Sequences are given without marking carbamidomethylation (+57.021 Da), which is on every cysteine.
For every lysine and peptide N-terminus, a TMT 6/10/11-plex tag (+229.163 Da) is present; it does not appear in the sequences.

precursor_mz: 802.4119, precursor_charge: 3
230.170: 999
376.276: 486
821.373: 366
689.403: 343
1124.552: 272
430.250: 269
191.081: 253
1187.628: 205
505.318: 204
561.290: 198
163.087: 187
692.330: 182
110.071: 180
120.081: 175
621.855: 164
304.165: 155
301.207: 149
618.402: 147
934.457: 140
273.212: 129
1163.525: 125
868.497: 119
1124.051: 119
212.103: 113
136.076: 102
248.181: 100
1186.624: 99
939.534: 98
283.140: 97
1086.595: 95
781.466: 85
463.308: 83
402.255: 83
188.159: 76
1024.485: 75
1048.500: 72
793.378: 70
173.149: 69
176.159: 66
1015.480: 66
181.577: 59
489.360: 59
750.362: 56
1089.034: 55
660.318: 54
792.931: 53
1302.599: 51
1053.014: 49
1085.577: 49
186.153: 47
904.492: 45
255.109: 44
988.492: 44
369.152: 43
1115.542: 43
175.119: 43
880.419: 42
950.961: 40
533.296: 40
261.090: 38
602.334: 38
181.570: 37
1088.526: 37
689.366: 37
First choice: AEMMELNDRFASYIEK (99%)
Mods: only the fixed ones
Theoretical neutral mass: 2404.2172 Da
Precursor mass error: -1.4 ppm
Share of listed intensity explained: 60%
Protein match: Glial fibrillary acidic protein (Gfap, P03995)
Organism: Mus musculus
Observed mass: 2404.214 Da
Order not shown by the fragments: none
Annotated peaks:
immonium F 120.08
immonium Y 136.08
tag ion 230.17
int EM 261.09
a1 273.21
b1 301.21
y1 376.28
a2 402.26
b2 430.25
y2 505.32
a3 533.30
b3 561.29
y3 618.40
y8 2+ 621.86
b9 2+ 660.32
b4 692.33
y4 781.47
y11 2+ 792.93
a5 793.38
b5 821.37
y5 868.50
b6 934.46
y6 939.53
b14 2+ 950.96
y14 2+ 988.49
b15 2+ 1015.48
b7 1048.50
y15 2+ 1053.01
y7 1086.60
b8 1163.53
b9-NH3 1302.60

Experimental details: Sampled organism(s): Mus musculus. The sample: strain: C57BL/6J background; material: hippocampus; time: postnatal day 20; extract: total proteome (phospho-enrichment flow-through), high-pH reversed-phase fraction; tmt mix: 5 control and 5 Ndr1/2 double knockout hippocampi; fraction: high-pH fraction 4. Enzyme used for proteolysis: trypsin. Fragmentation by HCD; spectra measured on Orbitrap Eclipse.